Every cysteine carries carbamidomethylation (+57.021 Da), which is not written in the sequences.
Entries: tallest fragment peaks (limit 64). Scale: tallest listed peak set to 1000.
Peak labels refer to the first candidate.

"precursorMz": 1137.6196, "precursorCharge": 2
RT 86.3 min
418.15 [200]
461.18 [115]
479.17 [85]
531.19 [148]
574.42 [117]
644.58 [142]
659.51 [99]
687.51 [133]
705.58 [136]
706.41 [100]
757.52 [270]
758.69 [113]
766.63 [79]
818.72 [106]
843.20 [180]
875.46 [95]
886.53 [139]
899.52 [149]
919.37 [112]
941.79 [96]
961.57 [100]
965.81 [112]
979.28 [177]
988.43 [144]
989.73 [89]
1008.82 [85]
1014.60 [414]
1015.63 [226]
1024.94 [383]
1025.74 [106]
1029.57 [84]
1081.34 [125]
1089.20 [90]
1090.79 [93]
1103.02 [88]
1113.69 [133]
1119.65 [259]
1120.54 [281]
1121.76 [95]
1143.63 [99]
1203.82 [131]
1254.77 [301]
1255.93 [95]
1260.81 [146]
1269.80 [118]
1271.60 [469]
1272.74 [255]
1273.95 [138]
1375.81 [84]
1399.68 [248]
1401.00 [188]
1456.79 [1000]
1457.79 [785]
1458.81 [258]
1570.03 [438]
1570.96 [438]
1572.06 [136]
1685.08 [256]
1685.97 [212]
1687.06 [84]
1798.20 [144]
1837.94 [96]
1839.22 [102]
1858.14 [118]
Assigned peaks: y4 418.15, y5 +I 531.19, y6 +L 644.58, y7 +L 757.52, y8 +E 886.53, y10 +GA 1014.60, y11 +E 1143.63, y12 +Q 1271.60, y13 +K 1399.68, y14 +G 1456.79, y15 +I 1570.03, y16 +D 1685.08, y16²⁺ 843.20, y17 +I 1798.20, y17²⁺ 899.52, y19²⁺ +SY 1024.94, y20²⁺ +L 1081.34, b6 705.58, b7 +I 818.72, b8 +G 875.46, b11 +KQE 1260.81, b12²⁺ +G 659.51, b6-H2O 687.51, b10-H2O 1113.69, y7 isotope 758.69, y10 isotope 1015.63, y12 isotope 1272.74, y14 isotope 1457.79, y15 isotope 1570.96, y16 isotope 1685.97
Candidates:
1. ILSYIDIGKQEGAELLIGGER (prob. 99%)
PTMs: none | Precursor mass error: -0.9 ppm | Intensity explained: 64% | Bonds covered: 16 of 20 | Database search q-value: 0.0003 | Protein: Putative aldehyde dehydrogenase AldA (HNR31_001308, A0A7W0BY09) | Residues: 352-372 | Observed mass: 2273.225 Da | Order not shown by the fragments: S3-Y4, G18-R21

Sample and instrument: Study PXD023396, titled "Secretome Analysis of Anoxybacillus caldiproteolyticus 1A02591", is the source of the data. The sample comes from Thermaerobacillus caldiproteolyticus. Conditions of this sample: strain: 1A02591; material: culture supernatant (secretome); medium: casein medium (0.3% casein, 0.2% yeast extract, artificial seawater, pH 7.5); time: 12 h growth at 55°C; extract: TCA/acetone precipitated proteins, trypsin digest; genome: JAEILW000000000. Digestion enzyme: trypsin. Mass spectrometer: LTQ Orbitrap Elite. Fragmentation method: CID. MS2 resolution: low (0.5 m/z tolerance).